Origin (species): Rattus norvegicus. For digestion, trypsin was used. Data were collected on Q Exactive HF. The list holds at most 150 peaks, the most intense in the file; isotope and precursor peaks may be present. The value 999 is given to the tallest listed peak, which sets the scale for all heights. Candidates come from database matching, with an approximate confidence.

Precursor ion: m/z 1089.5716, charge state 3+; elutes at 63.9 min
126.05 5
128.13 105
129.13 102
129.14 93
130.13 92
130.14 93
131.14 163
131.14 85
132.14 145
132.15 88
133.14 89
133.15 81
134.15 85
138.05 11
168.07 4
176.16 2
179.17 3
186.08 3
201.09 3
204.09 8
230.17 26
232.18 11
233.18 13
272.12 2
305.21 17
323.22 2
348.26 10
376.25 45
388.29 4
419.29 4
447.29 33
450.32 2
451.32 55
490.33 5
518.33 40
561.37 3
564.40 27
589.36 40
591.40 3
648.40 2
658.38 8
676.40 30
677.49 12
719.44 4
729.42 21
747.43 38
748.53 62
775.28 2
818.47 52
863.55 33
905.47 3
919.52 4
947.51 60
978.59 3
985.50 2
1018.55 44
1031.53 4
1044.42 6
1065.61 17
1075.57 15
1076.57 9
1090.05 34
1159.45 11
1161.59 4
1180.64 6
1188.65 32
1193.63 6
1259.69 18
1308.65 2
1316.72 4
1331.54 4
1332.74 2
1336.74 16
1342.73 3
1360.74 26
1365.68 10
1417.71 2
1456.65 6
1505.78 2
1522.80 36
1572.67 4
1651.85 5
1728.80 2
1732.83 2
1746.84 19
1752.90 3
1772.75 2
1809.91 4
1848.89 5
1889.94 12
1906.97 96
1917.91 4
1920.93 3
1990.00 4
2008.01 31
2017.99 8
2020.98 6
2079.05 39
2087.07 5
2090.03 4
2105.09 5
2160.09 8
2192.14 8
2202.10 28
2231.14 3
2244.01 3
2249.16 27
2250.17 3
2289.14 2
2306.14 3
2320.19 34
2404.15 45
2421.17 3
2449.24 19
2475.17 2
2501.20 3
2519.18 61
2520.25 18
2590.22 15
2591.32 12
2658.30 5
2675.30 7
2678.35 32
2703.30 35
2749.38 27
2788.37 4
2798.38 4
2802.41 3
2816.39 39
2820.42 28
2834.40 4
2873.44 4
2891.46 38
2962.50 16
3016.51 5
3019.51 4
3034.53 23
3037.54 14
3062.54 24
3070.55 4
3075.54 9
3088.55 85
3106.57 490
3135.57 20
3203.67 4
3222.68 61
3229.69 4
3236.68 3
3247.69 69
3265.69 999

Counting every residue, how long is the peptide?
It contains 28 residues.

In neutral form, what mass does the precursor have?
With 1.00728 as the proton mass, (m/z − 1.00728) × 3 = 3265.693 Da.

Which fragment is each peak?
y1 +K[TMTpro] 451.32 | y2 +L 564.40 | y3 +L 677.49 | y4 +A 748.53 | y5 +D 863.55 | y6 +D 978.59 | y7 +S 1065.61 | y8 +D 1180.64 | y9 +R 1336.74 | y11 +GE 1522.80 | y12 +E 1651.85 | y13 +T 1752.90 | y14 +G 1809.91 | y14(2+) 905.47 | y15 +P 1906.97 | y16 +T 2008.01 | y17 +A 2079.05 | y18 +I 2192.14 | y19 +G 2249.16 | y20 +A 2320.19 | y21 +E 2449.24 | y23 +AA 2591.32 | y24 +S 2678.35 | y25 +A 2749.38 | y26 +A 2820.42 | y27 +A 2891.46 | b1 +[TMTpro]-A 376.25 | b2 +A 447.29 | b3 +A 518.33 | b4 +A 589.36 | b5 +S 676.40 | b6 +A 747.43 | b7 +A 818.47 | b8 +E 947.51 | b9 +A 1018.55 | b10 +G 1075.57 | b11 +I 1188.65 | b12 +A 1259.69 | b13 +T 1360.74 | b20 2087.07 | b21 +D 2202.10 | b22 +S 2289.14 | b23 +D 2404.15 | b24 +D 2519.18 | b25 +A 2590.22 | b26 +L 2703.30 | b27 +L 2816.39 | y11-NH3 1505.78 | y15-NH3 1889.94 | y16-H2O 1990.00 | y19-H2O 2231.14 | y26-H2O 2802.41 | y27-H2O 2873.44 | b5-H2O 658.38 | b6-H2O 729.42 | b13-H2O 1342.73 | b27-H2O 2798.38 | a1 348.26 | a2 419.29 | a3 490.33 | a4 561.37 | a5 648.40 | a6 719.44 | a8 919.52 | a13 1332.74 | a26 2675.30 | int. AE 201.09 | int. AAE 272.12 | whole tag 305.21 | reporter 128.13 | reporter 129.13 | reporter 129.14 | reporter 130.13 | reporter 130.14 | reporter 131.14 | reporter 131.14 | reporter 132.14 | reporter 132.15 | reporter 133.14 | reporter 133.15 | reporter 134.15 | b10+i 1076.57 | y19+i 2250.17

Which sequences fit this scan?
1. [TMTpro]-AAAASAAEAGIATPGTEGERDSDDALLK[TMTpro] (99%)